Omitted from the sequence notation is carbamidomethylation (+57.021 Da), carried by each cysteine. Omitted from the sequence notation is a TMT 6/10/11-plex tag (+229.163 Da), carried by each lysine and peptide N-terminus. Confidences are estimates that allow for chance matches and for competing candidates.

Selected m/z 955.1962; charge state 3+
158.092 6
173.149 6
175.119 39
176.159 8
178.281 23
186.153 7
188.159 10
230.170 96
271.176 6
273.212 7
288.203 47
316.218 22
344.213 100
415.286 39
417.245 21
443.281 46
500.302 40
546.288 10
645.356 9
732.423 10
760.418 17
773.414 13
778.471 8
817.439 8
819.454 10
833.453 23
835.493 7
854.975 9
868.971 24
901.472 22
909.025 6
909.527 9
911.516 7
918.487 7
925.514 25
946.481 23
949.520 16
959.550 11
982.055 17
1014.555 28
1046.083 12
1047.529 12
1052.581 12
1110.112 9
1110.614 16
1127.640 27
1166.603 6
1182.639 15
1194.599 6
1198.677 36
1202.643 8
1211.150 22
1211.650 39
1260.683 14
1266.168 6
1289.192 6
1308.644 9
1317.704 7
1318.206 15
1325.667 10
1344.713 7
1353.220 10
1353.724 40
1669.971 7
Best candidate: NVGPYGETFNKALLQQVEELR [99%]
Molecular formula: C123[13C]8H209N31[15N]2O38 | Calculated monoisotopic mass: 2862.5645 Da | Mass error: +0.8 ppm | Measured neutral mass: 2862.567 Da | Residues whose order the peaks leave open: P4-Y5
Peak annotations:
| m/z | ion |
|---|---|
| 158.092 | y_1-NH3 |
| 175.119 | y_1 |
| 230.170 | whole tag |
| 271.176 | y_2-NH3 |
| 288.203 | y_2 |
| 316.218 | a_1 |
| 344.213 | b_1 |
| 415.286 | a_2 |
| 417.245 | y_3 |
| 443.281 | b_2 |
| 500.302 | b_3 |
| 546.288 | y_4 |
| 645.356 | y_5 |
| 732.423 | a_5 |
| 760.418 | b_5 |
| 773.414 | y_6 |
| 778.471 | y_11++ |
| 817.439 | b_6 |
| 833.453 | b_11++ |
| 835.493 | y_12++ |
| 868.971 | b_12++ |
| 901.472 | y_7 |
| 909.025 | y_13++ |
| 909.527 | y_13++ 13C |
| 918.487 | a_7 |
| 925.514 | b_13++ |
| 946.481 | b_7 |
| 949.520 | parent-NH3+++ |
| 959.550 | y_14++ |
| 982.055 | b_14++ |
| 1014.555 | y_8 |
| 1046.083 | b_15++ |
| 1047.529 | b_8 |
| 1052.581 | y_16++ |
| 1110.112 | b_16++ |
| 1110.614 | y_9-NH3 |
| 1127.640 | y_9 |
| 1166.603 | a_9 |
| 1182.639 | y_18++ |
| 1194.599 | b_9 |
| 1198.677 | y_10 |
| 1202.643 | y_19-NH3++ |
| 1211.150 | y_19++ |
| 1211.650 | y_19++ 13C |
| 1260.683 | y_20++ |
| 1308.644 | b_10 |
| 1669.971 | y_12 |

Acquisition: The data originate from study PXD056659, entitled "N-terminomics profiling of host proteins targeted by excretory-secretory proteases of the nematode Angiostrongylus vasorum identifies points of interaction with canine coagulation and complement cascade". Species listed for the study: Canis lupus familiaris and Angiostrongylus vasorum. Sample details: material: plasma (citrate); health: healthy; tmt channels: Angiostrongylus vasorum ESP-treated and PBS control, 5 dogs each; extract: post-polymer N-terminal peptides (TAILS). Digested with trypsin. Acquisition details: instrument Orbitrap Fusion Lumos, fragmentation HCD.